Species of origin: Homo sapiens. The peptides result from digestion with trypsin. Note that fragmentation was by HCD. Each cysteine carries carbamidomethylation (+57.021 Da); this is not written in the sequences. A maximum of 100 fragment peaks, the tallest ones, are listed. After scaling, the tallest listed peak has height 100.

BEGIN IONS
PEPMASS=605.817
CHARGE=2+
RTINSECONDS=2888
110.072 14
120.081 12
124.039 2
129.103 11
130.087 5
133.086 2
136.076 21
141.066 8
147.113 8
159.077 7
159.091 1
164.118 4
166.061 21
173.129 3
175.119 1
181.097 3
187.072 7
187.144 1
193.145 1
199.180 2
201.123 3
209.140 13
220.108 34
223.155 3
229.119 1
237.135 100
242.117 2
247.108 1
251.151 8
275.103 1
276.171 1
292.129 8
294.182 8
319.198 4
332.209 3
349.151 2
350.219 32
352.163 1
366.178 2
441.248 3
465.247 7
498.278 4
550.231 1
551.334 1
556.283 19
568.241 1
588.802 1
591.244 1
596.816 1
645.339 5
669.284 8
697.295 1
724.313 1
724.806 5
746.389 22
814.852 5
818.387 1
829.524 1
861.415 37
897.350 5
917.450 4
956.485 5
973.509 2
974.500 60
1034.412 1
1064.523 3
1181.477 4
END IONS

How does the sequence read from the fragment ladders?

With a charge of 2+, the precursor at m/z 605.817 amounts to 1209.619 Da as a neutral molecule.

y ions, from the C-terminus, starting at water plus a proton (19.018):
y1 147.113: +128.095 = K
y2 294.182: +147.069 = F
y3 441.248: +147.066 = F
y5 645.339: +204.091 = a gap that may be F + G (this step gives no order)
y6 746.389: +101.050 = T
y7 861.415: +115.026 = a mass that would fit D
y8 974.500: +113.085 = L/I
Taking the last y ion from MH+ leaves 236.13 = a gap that may be H + V (this step gives no order)

In the b series, reading runs from the N-terminus and begins at a proton (1.007):
b2 237.135: +236.128 = a gap that may be H + V (this step gives no order)
b3 350.219: +113.084 = L/I
b4 465.247: +115.028 = a mass that would fit D
b? 917.450: +452.203 = an unresolved gap
b? 1064.523: +147.073 = F
Final b -> MH+ less water: 128.09 = K

Sequence with mass gaps: [gap 236.128]L[gap 115.028]T[gap 204.091]FFK. L is written for L/I.

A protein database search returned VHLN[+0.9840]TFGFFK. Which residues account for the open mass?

Gap 236.128 -> VH (236.127)
Gap 115.028 -> N[+0.9840] (115.027)
Gap 204.091 -> FG (204.090)
Total: 1209.618 Da calculated, 1209.619 Da from the precursor.

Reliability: very high
Peak annotations: 110.072 (H immonium), 120.081 (F immonium), 129.103 (y1-H2O), 130.087 (y1-NH3), 147.113 (y1), 201.123 (int(LN[+0.9840]-CO)), 209.140 (a2), 223.155 (int(HL-CO)), 229.119 (int(LN[+0.9840])), 237.135 (b2), 251.151 (int(HL)), 276.171 (y2-H2O), 294.182 (y2), 332.209 (b3-H2O), 350.219 (b3), 352.163 (int(FGF)), 366.178 (int(HLN[+0.9840])), 441.248 (y3), 465.247 (b4), 556.283 (y9^2+), 596.816 (prec-H2O^2+), 645.339 (y5), 746.389 (y6), 861.415 (y7), 917.450 (b8), 956.485 (y8-H2O), 974.500 (y8), 1064.523 (b9)